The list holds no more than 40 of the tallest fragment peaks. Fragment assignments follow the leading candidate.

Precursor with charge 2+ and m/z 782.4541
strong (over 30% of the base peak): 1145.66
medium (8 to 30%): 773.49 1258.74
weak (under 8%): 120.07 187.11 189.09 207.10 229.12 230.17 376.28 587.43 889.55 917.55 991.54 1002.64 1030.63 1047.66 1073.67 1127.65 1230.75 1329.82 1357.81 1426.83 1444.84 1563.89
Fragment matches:
  120.07 y1
  207.10 y2
  587.43 b1
  773.49 b3
  917.55 b5
  1030.63 b6
  1145.66 b7
  1258.74 b8
  1357.81 b9
  1444.84 b10
  189.09 y2-H2O
  1127.65 b7-H2O
  1426.83 b10-H2O
  889.55 a5
  1002.64 a6
  1230.75 a8
  1329.82 a9
  1563.89 precursor
  187.11 int VS
  229.12 int LD
  230.17 tag ion
Plausible peptides:
  (tmt)-K(tmt)ADGSLDLVST, 0.99
Calculated monoisotopic mass: 1562.8921 Da
Mass error: +1.0 ppm
Share of listed intensity explained: 96%
Protein's organism: Cupriavidus necator
Neutral mass: 1562.894 Da
Specificity: one end was not made by the enzyme

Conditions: Taxon: Cupriavidus necator H16. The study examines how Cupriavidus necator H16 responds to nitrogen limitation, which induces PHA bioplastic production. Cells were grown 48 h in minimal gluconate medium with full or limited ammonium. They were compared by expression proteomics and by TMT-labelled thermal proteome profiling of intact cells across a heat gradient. Sample details: strain: H16; material: cells. Digestion was done with trypsin. For these measurements the instrument was Q Exactive. Processing: isotope clusters collapsed and converted to charge 1; other peaks left as measured.